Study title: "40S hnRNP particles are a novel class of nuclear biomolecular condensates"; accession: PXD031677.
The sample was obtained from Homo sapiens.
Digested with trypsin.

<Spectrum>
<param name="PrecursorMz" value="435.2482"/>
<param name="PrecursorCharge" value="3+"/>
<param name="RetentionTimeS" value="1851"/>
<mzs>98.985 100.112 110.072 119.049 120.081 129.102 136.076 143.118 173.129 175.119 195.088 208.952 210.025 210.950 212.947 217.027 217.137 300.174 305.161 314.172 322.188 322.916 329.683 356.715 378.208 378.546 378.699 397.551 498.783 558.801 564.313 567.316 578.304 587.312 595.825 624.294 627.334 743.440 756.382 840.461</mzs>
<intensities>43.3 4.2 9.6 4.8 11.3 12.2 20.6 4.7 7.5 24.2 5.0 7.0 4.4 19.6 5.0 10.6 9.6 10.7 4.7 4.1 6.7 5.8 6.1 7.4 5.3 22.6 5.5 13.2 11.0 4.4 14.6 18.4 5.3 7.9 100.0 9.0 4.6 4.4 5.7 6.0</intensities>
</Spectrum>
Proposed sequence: IGHRYIEIFR (99%)
Elemental formula: C61H94N18O14 | Calculated monoisotopic mass: 1302.7197 Da | Precursor mass error: +2.4 ppm | Intensity explained: 60% | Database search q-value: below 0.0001 | From protein: Heterogeneous nuclear ribonucleoprotein H3 (HNRNPH3, P31942) | Location: 81-90 | Species: Homo sapiens | Precursor neutral mass: 1302.723 Da | Residues the ladder does not order: E7-I8
Fragment matches: 110.072 = Imm-H | 120.081 = Imm-F | 136.076 = Imm-Y | 143.118 = a2 | 175.119 = y1 | 195.088 = int GH | 305.161 = y2-NH3 | 314.172 = b5^2+ | 322.188 = y2 | 378.546 = y8^3+ | 397.551 = y9^3+ | 498.783 = y7^2+ | 558.801 = y8-NH3^2+ | 564.313 = y4 | 567.316 = y8^2+ | 587.312 = y9-NH3^2+ | 595.825 = y9^2+ | 627.334 = b5 | 840.461 = y6